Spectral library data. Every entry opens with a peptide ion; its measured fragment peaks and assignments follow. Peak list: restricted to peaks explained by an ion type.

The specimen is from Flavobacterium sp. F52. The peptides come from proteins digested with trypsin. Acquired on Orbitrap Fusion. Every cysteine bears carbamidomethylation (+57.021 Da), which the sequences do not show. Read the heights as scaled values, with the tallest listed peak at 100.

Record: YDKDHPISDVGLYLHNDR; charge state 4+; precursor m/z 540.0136
{987.50, 44} <y8>
{934.44, 10} <b16^2>
{930.47, 20} <y7>
{867.43, 50} <y15-NH3^2>
{817.39, 98} <y6>
{749.88, 27} <y13^2>
{701.35, 24} <y12^2>
{670.82, 24} <b12^2>
{665.32, 31} <y17^3>
{659.27, 54} <b5>
{654.33, 100} <y5>
{644.82, 50} <y11^2>
{635.82, 10} <y11-H2O^2>
{631.28, 52} <a5>
{614.28, 9} <b11^2>
{536.25, 21} <b9^2>
{527.23, 9} <b9-H2O^2>
{524.22, 26} <y4-NH3>
{500.26, 15} <y13^3>
{494.25, 20} <y8^2>
{478.73, 15} <b8^2>
{435.21, 17} <b7^2>
{413.20, 23} <internal-PISD>
{407.19, 13} <b3>
{404.19, 49} <y3>
{327.67, 17} <y5^2>
{290.14, 9} <y2>
{272.12, 14} <internal-DVG>
{271.13, 24} <y4^2>
Reliability: very strong